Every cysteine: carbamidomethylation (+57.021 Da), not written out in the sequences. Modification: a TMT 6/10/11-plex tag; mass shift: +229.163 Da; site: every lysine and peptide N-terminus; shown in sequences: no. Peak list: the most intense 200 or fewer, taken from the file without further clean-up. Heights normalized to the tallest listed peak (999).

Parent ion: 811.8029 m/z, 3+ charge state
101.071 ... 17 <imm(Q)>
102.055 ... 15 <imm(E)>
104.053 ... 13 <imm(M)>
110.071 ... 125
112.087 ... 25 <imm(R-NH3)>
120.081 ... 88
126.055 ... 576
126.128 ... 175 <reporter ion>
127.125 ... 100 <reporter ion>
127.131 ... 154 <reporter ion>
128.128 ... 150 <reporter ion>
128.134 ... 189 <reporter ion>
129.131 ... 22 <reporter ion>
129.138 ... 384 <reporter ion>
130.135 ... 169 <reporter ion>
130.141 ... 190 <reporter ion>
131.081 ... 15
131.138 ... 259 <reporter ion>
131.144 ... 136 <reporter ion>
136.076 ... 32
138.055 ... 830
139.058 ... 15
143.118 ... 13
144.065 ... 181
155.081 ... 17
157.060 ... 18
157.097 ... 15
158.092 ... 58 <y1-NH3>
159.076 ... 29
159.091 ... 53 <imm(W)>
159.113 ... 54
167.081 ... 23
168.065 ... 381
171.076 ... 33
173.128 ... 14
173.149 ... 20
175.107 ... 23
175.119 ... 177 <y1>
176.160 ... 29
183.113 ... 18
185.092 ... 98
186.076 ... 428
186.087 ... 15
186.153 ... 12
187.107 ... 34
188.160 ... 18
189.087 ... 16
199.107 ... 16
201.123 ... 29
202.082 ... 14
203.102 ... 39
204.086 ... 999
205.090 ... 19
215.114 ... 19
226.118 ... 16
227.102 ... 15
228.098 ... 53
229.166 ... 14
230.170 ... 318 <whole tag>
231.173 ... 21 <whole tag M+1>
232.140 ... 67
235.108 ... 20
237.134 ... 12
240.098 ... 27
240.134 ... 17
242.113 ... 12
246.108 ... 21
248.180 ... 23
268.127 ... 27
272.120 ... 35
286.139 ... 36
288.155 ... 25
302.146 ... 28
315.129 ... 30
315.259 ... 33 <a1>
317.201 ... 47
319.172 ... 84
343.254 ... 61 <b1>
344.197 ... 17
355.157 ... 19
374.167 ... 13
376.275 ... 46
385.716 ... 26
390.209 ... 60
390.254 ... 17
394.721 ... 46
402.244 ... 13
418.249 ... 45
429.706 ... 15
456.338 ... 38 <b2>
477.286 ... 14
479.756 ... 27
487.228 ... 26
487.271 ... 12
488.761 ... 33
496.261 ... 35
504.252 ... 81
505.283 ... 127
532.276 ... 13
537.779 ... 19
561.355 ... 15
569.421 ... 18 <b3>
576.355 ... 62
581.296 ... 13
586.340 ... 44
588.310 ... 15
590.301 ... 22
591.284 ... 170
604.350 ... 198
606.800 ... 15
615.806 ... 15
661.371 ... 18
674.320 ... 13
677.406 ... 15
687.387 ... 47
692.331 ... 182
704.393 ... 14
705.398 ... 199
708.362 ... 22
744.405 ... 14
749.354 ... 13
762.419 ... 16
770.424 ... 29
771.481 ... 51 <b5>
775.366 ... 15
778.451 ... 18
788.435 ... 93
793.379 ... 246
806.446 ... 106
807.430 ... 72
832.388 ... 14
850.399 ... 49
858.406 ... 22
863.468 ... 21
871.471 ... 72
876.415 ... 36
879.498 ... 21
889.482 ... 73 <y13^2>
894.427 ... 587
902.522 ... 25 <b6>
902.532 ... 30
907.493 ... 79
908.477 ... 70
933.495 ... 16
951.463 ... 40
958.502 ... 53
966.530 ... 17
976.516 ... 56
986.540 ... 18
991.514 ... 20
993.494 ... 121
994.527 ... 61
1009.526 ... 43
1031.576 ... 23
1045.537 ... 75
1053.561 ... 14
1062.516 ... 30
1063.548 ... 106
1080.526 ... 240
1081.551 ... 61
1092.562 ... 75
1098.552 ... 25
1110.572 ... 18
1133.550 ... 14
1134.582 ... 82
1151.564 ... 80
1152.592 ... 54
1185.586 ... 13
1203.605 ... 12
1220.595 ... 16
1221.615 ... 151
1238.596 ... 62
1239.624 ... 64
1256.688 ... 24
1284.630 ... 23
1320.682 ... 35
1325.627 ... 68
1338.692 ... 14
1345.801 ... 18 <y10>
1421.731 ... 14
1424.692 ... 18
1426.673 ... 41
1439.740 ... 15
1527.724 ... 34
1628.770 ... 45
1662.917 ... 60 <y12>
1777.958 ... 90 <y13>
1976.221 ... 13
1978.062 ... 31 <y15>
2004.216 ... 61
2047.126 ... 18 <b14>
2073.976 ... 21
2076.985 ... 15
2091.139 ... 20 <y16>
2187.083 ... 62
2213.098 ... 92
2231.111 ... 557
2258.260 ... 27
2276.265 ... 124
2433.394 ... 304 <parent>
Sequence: LLLSDMWSSKELQGVLR
Estimated probability: 90%
Share of listed intensity explained: 23%
Cleavages seen: 9 of 16
Protein match: Plakophilin-1 (PKP1, Q13835)
Species: Homo sapiens
Neutral mass: 2432.387 Da
Residues whose order the peaks leave open: S8-G14, V15-L16

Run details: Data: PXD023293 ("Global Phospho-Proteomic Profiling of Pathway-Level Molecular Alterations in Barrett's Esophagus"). Taxon: Homo sapiens. Experimental condition: material: esophageal biopsy; multiplexed: Barrett's esophagus, paired adjacent normal and non-Barrett's control biopsies. The digest was prepared with trypsin. MS/MS acquired on Q Exactive HF-X. Fragment m/z values are singly charged equivalents where a charge could be assigned, and as recorded otherwise.